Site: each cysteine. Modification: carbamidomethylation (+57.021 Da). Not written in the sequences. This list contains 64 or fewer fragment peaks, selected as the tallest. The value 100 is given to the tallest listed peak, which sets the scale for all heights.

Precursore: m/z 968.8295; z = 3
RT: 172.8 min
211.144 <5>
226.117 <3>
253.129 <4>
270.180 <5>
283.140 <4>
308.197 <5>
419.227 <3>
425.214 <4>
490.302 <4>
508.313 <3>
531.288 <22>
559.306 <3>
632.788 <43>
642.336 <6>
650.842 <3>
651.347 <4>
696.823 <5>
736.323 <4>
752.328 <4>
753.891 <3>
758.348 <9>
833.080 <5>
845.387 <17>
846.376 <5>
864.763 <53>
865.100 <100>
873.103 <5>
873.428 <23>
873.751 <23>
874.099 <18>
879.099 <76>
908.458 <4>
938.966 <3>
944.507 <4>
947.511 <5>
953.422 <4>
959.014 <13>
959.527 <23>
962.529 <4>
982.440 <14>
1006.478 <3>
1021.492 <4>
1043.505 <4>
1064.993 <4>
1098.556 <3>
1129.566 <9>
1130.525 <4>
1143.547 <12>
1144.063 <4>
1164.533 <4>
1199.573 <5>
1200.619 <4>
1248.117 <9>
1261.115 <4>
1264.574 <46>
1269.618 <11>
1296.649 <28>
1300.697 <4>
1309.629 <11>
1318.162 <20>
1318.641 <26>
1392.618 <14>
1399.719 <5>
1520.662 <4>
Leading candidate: [Carbamyl]-AVVPPISLSTTFKQGAPGQHSGFEYSR - 90%
Mods: carbamylation on the N-terminus | Elemental formula: C130H198N36O40 | Precursor mass error: +3.5 ppm | Explained intensity: 46% | Source protein: Cystathionine gamma-lyase (CTH, P32929) | Location: 36-62 | Protein's organism: Homo sapiens | Residues whose order the peaks leave open: A1-V3, P5-Q14, G15-A16, P17-Q19, G22-E24, Y25-R27
Fragment annotation: 226.117: internal-GAP, 283.140: internal-PGQ, 308.197: internal-PPI, 425.214: y3, 508.313: internal-PPISL, 632.788: y11²⁺, 696.823: y13²⁺, 752.328: y14-NH3²⁺, 758.348: y6, 845.387: y7, 864.763: y24³⁺, 865.100: y24³⁺ isotope, 982.440: y8, 1248.117: y23²⁺, 1264.574: y11, 1296.649: y24²⁺, 1392.618: y13

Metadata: Sample organism: Homo sapiens. Sample details: strain: LoVo. The protein sample was treated with trypsin for digestion. Method used for fragmentation: HCD.